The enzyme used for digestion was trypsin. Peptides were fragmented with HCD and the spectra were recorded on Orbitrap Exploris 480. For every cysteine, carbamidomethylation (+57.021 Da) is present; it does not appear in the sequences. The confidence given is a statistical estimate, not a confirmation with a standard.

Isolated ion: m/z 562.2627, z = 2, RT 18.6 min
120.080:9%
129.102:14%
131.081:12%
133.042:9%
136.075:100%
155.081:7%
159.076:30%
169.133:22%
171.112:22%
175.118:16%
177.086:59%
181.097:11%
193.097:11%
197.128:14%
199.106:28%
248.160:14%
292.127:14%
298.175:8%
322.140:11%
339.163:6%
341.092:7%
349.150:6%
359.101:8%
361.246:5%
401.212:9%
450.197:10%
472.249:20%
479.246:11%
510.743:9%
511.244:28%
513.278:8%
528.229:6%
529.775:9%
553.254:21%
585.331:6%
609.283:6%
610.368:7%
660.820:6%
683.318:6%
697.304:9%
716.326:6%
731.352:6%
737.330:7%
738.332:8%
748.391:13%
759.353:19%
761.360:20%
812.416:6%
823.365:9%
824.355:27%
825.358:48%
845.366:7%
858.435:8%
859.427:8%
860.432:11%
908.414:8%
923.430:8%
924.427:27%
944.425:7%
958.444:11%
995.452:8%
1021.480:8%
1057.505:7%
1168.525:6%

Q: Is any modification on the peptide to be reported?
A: Modifications to report: none.

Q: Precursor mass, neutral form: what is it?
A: (m/z − 1.00728) × 2 = 1122.511 Da.

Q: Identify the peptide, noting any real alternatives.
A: QSCYIAPER (confident)

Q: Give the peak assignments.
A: 136.075 (Imm-Y) | 553.254 (prec-H2O^2+) | 472.249 (y4) | 175.118 (y1) | 748.391 (y6) | 133.042 (Imm-C(cam)) | 401.212 (y3) | 359.101 (b3-NH3) | 995.452 (y8) | 908.414 (y7) | 585.331 (y5)

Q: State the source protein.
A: non-specific serine/threonine protein kinase (vps-15, Q23669), residues 191 to 199.